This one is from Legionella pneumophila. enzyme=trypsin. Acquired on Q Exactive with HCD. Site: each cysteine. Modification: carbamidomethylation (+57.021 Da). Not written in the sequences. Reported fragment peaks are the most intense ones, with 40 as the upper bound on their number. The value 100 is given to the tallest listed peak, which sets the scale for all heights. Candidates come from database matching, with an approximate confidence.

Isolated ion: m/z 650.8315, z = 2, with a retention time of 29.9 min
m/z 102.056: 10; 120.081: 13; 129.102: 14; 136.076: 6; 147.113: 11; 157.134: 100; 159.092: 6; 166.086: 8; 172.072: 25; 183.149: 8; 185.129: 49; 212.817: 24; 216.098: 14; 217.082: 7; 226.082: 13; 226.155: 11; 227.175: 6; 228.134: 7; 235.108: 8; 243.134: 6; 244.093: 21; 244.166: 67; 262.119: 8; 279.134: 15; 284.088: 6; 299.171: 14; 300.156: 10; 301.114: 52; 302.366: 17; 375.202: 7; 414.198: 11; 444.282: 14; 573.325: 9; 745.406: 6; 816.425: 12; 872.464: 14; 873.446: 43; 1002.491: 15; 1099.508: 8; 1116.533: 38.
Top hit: ALNEGGWQ(deam)SLPK
Match confidence: confident
Mods: deamidation on Q8
Formula: C58H89N15O19
Error: +1.9 ppm
Bond coverage: 8 of 11
Residues the ladder does not order: A1-L2, G6-W7, S9-L10
Assignments: 157.134 = a2+; 244.166 = y2+; 301.114 = internal NEG; 185.129 = b2+; 873.446 = y8+; 1116.533 = y10+; 244.093 = internal NE; 1002.491 = y9+; 216.098 = internal NE-CO; 444.282 = y4+; 129.102 = y1-H2O+; 299.171 = b3+; 226.082 = internal NE-H2O; 816.425 = y7+; 226.155 = y2-H2O+; 414.198 = internal LNEG; 147.113 = y1+; 102.056 = imm(E); 573.325 = y5+; 1099.508 = y10-NH3+; 228.134 = internal LN; 217.082 = internal Q(deam)S; 159.092 = imm(W)